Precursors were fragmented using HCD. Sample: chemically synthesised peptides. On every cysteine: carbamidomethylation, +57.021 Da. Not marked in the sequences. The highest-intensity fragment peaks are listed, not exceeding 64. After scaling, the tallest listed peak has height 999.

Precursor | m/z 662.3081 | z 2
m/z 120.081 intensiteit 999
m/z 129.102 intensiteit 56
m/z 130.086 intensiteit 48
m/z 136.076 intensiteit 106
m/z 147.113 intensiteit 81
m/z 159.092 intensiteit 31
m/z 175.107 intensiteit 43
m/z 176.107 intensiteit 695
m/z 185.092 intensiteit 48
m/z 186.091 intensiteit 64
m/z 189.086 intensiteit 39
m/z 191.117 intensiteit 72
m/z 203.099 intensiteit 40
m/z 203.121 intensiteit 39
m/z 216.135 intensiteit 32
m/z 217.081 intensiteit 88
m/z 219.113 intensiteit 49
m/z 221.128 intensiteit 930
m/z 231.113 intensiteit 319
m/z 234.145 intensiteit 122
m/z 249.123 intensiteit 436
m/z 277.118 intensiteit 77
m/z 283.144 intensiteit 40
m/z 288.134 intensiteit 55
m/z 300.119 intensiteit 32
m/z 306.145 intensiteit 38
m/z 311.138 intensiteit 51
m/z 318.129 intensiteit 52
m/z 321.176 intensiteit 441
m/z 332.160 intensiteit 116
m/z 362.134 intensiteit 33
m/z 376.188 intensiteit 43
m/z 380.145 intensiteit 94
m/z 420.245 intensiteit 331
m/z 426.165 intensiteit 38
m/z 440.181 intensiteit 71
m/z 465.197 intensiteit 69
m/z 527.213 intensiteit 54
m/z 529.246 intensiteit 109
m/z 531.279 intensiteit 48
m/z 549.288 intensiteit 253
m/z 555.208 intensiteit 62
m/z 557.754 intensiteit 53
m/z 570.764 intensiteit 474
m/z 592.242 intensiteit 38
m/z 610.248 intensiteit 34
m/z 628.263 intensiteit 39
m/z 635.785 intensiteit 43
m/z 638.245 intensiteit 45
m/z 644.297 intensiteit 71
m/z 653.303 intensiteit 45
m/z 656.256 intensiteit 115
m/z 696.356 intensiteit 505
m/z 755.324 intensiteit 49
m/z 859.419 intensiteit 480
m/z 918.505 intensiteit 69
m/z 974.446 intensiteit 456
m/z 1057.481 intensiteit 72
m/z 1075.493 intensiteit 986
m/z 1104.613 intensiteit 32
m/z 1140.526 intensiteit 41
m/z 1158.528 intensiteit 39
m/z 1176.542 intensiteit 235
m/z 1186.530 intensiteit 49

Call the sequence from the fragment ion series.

The precursor appears at m/z 662.3081 with charge 2+; its neutral mass is 1322.602 Da.

y ladder as read from the C-terminus, with water plus a proton (19.018) as the base:
y1 147.113: +128.095 = K
y2 234.145: +87.032 = S
y3 321.176: +87.031 = S
y4 420.245: +99.069 = V
y5 549.288: +129.043 = E
y6 696.356: +147.068 = F
y7 859.419: +163.063 = Y
y8 974.446: +115.027 = D
y9 1075.493: +101.047 = T
y10 1176.542: +101.049 = T
From: last y ion; to: whole peptide (MH+); difference: 147.07 = F

b series, read from the N-terminus, starting from a proton (1.007):
b2 249.123: +248.116 = a gap that may be F + T (this step gives no order)
b4 465.197: +216.074 = a gap that may be D + T, or E + S (this step gives no order)
b5 628.263: +163.066 = Y

The matching peptide is FTTDYFEVSSK; 1322.603 Da is its calculated mass.

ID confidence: 0.99
What each peak is:
147.11	y1
234.15	y2
321.18	y3
420.25	y4
549.29	y5
696.36	y6
859.42	y7
974.45	y8
1075.49	y9
1176.54	y10
249.12	b2
465.20	b4
628.26	b5
129.10	y1-18
130.09	y1-17
216.14	y2-18
531.28	y5-18
1057.48	y9-18
529.25	y9-18(2+)
1158.53	y10-18
231.11	b2-18
332.16	b3-18
610.25	b5-18
221.13	a2
653.30	prec-18(2+)
189.09	internal TD-28
217.08	internal TD
277.12	internal FE
283.14	internal YF-28
300.12	internal TTD-18
311.14	internal YF
318.13	internal TTD
362.13	internal TDY-18
376.19	internal FEV
380.15	internal TDY
426.17	internal DYF
440.18	internal YFE
527.21	internal TDYF
555.21	internal DYFE
120.08	imm F
136.08	imm Y